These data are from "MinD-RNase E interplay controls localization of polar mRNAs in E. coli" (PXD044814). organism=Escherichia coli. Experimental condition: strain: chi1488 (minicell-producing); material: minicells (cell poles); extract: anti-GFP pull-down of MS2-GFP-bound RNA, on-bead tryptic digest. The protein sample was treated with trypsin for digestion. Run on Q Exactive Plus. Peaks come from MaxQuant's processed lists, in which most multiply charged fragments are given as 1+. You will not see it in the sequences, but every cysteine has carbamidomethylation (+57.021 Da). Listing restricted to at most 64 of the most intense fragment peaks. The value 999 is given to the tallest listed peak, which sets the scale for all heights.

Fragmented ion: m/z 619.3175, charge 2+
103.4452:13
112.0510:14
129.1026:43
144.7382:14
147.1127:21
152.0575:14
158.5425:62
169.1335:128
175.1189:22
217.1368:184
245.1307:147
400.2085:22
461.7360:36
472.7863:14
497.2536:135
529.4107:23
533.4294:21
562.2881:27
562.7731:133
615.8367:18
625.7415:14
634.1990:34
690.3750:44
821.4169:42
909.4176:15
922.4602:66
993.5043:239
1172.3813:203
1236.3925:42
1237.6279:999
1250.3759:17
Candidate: LMATMKEASAGK 99%
Modified residues: none | Calculated mass: 1236.6206 Da | Mass error: -0.1 ppm | Bond coverage: 7 of 11 | Protein: Large ribosomal subunit protein uL10 (rplJ, P0A7J5) | Location: 139-150 | Protein's organism: Escherichia coli | Observed mass: 1236.620 Da | Order not fixed by the main ion series: E7-G11
Explained peaks:
103.4452:13 "unassigned"
112.0510:14 "unassigned"
129.1026:43 "y1-H2O"
144.7382:14 "unassigned"
147.1127:21 "y1"
152.0575:14 "unassigned"
158.5425:62 "unassigned"
169.1335:128 "unassigned"
175.1189:22 "unassigned"
217.1368:184 "a2"
245.1307:147 "b2"
400.2085:22 "unassigned"
461.7360:36 "y9²⁺"
472.7863:14 "unassigned"
497.2536:135 "y10²⁺"
529.4107:23 "unassigned"
533.4294:21 "unassigned"
562.2881:27 "y6"
562.7731:133 "y11²⁺"
615.8367:18 "unassigned"
625.7415:14 "unassigned"
634.1990:34 "unassigned"
690.3750:44 "y7"
821.4169:42 "y8"
909.4176:15 "unassigned"
922.4602:66 "y9"
993.5043:239 "y10"
1172.3813:203 "unassigned"
1236.3925:42 "unassigned"
1237.6279:999 "precursor"
1250.3759:17 "unassigned"